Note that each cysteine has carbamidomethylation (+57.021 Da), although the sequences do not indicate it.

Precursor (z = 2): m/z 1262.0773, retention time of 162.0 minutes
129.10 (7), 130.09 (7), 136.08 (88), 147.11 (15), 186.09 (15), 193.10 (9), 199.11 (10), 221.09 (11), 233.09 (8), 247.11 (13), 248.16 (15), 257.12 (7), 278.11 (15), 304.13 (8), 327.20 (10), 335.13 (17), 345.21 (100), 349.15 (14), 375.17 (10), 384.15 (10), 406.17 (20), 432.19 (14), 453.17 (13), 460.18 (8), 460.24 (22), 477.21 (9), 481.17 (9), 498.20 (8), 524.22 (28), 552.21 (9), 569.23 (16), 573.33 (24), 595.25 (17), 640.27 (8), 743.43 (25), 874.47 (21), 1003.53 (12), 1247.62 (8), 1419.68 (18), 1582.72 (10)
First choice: YGYNAATEAYGDMIEMGILDPTK - 99%
Modified residues: none
Intensity explained: 78%
Protein match: Chaperonin GroEL (groEL, B4EXE2)
Position in protein: 476-498
Neutral mass: 2522.140 Da
Specificity: one end was not made by the enzyme
Order not shown by the fragments: Y1-G2, T7-Y10, G11-D12, M13-E15, G17-I18
Fragment annotation:
129.10: y1-H2O
130.09: y1-NH3
136.08: imm Y
147.11: y1
186.09: int(NA)
193.10: a2
199.11: int(PT)
221.09: b2
248.16: y2
257.12: int(NAA)
278.11: int(YN)
327.20: y3-H2O
335.13: int(GYN)
345.21: y3
349.15: int(YNA)
384.15: b3
406.17: int(GYNA)
460.24: y4
481.17: b4-NH3
498.20: b4
552.21: b5-NH3
569.23: b5
573.33: y5
640.27: b6
743.43: y7
874.47: y8
1247.62: y11
1419.68: y13

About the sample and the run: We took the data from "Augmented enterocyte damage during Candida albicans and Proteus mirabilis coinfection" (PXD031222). Species listed for the study: Candida albicans and Proteus mirabilis HI4320. Experimental condition: strain: HI4320; medium: KBM cell culture medium; treatment: none (unconditioned medium); time: 5 h. Digestion of the proteins employed trypsin. Which instrument? Q Exactive HF.